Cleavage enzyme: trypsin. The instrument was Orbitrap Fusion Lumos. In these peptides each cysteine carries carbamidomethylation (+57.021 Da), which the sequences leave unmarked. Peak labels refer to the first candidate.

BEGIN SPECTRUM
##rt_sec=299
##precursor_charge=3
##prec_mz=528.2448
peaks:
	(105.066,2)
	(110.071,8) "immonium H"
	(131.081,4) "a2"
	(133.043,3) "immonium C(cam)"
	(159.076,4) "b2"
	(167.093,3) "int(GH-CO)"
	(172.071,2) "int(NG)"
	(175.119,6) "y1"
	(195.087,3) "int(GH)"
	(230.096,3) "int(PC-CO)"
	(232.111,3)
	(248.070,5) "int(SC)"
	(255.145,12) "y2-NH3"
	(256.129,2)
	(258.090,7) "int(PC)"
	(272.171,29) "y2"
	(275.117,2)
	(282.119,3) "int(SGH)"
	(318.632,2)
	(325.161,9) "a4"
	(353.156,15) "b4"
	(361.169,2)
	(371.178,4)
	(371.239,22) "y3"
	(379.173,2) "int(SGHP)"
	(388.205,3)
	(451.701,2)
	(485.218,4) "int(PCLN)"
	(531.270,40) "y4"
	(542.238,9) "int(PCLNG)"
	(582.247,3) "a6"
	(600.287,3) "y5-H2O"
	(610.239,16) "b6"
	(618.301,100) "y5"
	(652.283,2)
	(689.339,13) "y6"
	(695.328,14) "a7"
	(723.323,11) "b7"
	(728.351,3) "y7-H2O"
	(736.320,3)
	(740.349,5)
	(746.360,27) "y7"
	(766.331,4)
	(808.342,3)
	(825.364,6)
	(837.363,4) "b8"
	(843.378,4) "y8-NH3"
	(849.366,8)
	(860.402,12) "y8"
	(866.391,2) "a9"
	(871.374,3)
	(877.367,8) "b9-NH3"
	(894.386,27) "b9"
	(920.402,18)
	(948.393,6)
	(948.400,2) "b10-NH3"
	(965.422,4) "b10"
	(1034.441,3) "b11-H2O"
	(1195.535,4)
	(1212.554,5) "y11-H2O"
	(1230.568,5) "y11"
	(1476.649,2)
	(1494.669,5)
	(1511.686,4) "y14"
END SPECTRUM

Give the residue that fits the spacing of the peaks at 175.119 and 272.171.
The spacing of 97.052 matches proline (P), whose residue mass is 97.053.

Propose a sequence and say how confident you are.
ASGHPCLNGASCVPR (prob. 0.99)

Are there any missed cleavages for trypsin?
Count: 0.

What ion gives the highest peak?
m/z 618.301 represents y5, namely the last 5 residues (SCVPR), charge 1+.

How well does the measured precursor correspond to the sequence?
-0.9 ppm, based on a calculated m/z of 528.2453.

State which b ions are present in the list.
b2, b4, b6, b7, b8, b9 and b10.